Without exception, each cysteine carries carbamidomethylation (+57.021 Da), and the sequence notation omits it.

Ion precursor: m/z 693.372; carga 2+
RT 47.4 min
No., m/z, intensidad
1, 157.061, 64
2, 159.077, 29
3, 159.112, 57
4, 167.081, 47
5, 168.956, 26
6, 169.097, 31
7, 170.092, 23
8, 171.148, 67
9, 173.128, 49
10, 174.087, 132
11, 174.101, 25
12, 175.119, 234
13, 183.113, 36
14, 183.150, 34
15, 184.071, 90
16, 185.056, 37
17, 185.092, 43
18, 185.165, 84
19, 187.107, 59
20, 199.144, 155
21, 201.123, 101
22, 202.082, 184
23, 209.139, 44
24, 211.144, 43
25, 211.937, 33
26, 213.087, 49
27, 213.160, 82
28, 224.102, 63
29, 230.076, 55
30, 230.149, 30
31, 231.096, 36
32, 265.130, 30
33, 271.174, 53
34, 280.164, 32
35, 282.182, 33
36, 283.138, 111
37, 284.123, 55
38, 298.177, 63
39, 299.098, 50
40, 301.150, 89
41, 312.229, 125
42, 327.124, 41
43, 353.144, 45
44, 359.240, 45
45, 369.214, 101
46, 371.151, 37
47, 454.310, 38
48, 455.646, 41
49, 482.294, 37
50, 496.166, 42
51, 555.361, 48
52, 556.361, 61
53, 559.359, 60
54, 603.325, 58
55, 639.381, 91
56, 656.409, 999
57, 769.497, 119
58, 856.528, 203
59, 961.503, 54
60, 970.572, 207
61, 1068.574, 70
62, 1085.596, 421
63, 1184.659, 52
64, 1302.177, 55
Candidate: NSVDNSIPSLAIR
Probability: 0.99
Modified residues: none; Formula: C58H100N18O21; Monoisotopic mass: 1384.7310 Da; Bond coverage: 9 of 12; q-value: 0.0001; Species: Madurella mycetomatis
Annotated peaks:
159.112	int SV-28
167.081	int PS-18
169.097	int SV-18
173.128	int SI-28
174.087	a(2)
175.119	y(1)
183.113	int SI-18
183.150	int IP-28
184.071	b(2)-18
185.056	b(2)-17
185.092	int PS
187.107	int SV
201.123	int SI
202.082	b(2)
211.144	int IP
230.076	int DN
271.174	y(2)-17
280.164	int SIP-18
283.138	b(3)-18
284.123	b(3)-17
298.177	int SIP
301.150	b(3)
359.240	y(3)
369.214	int PSLA
559.359	y(5)
639.381	y(6)-17
656.409	y(6)
769.497	y(7)
856.528	y(8)
970.572	y(9)
1068.574	y(10)-17
1085.596	y(10)
1184.659	y(11)

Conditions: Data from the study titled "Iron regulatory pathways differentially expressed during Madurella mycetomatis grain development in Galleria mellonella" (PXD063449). The sample analysed here came from Madurella mycetomatis. Recorded for this sample: strain: MM55; material: mycelia; treatment: iron limitation; time: 7 days; medium: iron-deplete yeast nitrogen base with glucose and glutamine, pH 6.5; extract: SDS lysate, FASP tryptic digest. The proteins were cleaved with trypsin. Spectra were recorded on Q Exactive using HCD fragmentation.